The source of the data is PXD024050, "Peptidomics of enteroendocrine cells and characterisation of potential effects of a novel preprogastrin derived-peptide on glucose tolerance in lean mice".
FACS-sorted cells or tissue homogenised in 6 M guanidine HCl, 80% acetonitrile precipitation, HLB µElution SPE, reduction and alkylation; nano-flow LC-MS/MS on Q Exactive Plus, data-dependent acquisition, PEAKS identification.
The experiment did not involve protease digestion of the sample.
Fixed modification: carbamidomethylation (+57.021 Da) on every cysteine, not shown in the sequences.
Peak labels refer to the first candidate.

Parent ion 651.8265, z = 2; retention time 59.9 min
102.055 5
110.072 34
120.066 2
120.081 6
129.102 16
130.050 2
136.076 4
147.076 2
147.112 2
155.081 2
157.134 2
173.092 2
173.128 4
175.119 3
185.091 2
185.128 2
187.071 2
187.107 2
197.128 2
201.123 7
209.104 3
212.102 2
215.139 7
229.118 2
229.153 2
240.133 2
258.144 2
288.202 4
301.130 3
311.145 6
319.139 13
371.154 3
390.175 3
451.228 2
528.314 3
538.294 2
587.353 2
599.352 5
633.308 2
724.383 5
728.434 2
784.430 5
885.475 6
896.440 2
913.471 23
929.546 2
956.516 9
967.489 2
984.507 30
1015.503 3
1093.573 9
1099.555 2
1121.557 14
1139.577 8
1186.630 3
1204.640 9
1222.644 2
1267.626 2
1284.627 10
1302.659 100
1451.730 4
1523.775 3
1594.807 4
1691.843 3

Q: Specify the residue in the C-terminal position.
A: Tyrosine (Y).

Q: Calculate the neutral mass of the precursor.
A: First m/z − 1.00728, then × 2: 1301.638 Da.

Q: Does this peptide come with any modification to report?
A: None to report.

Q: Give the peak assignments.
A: y2 (319.139) | y3 (390.175) | b5 (599.352) | b7 (784.430) | b8 (913.471) | b9 (984.507) | b10 (1121.557) | y2-H2O (301.130) | b8-NH3 (896.440) | b9-NH3 (967.489) | a8 (885.475) | a9 (956.516) | a10 (1093.573) | immonium E (102.055) | immonium H (110.072) | immonium Y (136.076)

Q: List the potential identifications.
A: {"RSLLEGQEAHY": 0.99}